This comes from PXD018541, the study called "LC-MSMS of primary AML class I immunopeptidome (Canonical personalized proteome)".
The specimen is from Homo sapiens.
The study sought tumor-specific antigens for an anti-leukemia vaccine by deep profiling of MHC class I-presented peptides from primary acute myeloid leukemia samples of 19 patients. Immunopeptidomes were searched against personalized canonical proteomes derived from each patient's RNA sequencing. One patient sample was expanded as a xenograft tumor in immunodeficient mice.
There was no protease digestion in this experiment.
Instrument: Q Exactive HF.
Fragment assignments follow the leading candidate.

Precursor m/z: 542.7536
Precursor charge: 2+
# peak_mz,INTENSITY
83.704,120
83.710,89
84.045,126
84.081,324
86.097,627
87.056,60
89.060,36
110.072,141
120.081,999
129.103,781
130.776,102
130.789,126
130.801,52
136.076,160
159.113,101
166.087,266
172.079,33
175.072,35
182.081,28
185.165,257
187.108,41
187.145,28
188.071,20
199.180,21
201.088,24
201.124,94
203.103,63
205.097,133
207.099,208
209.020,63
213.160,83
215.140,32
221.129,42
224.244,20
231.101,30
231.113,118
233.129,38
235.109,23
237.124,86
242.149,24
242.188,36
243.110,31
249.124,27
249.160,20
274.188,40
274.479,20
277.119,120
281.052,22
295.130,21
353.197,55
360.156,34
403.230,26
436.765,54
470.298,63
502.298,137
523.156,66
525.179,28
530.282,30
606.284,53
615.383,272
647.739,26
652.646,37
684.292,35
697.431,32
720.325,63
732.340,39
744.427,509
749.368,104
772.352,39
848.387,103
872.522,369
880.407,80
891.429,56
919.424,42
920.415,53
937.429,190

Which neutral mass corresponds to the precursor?
The calculation (m/z − 1.00728) × 2 returns 1083.493 Da.

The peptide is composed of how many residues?
9 amino acid residues.

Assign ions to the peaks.
ion	m/z
y1	166.087
y2	237.124
y6	749.368
y7	880.407
y8	937.429
b2	205.097
b5	606.284
b6	720.325
b7	848.387
b8	919.424
y6-NH3	732.340
y8-NH3	920.415
b5-NH3++	295.130
a8	891.429
imm. Q-NH3	84.045
imm. N	87.056
imm. F	120.081

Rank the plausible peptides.
1. FGMNRNQAF [99%]

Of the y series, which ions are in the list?
y1, y2, y6, y7 and y8.

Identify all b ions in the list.
b2, b5, b6, b7 and b8.